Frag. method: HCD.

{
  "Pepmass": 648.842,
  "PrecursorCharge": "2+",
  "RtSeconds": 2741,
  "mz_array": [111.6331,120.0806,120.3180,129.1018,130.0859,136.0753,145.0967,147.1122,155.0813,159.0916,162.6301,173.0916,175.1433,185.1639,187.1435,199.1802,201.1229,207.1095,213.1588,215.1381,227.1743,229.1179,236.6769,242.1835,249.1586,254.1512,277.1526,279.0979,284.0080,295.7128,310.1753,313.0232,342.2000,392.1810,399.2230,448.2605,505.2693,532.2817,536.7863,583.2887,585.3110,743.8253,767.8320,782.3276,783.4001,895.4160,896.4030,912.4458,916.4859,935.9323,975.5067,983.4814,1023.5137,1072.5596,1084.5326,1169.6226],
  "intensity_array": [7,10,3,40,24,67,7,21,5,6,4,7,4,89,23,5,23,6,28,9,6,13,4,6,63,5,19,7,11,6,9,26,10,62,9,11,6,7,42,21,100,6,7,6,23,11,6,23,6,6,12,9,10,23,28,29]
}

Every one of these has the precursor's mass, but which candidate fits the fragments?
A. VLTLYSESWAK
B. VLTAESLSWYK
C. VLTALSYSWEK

Option B. b and y ions matched in the spectrum: 4 for A, 8 for B and 5 for C.

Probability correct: 99%
Assigned peaks: a2 = 185.1639; immonium Y = 136.0753; y1-H2O = 129.1018; b2 = 213.1588; y9 = 1084.5326; y1-NH3 = 130.0859; y6 = 783.4001; y7 = 912.4458; y4 = 583.2887; y1 = 147.1122; y7-NH3 = 895.4160; y2 = 310.1753; y8 = 983.4814; immonium W = 159.0916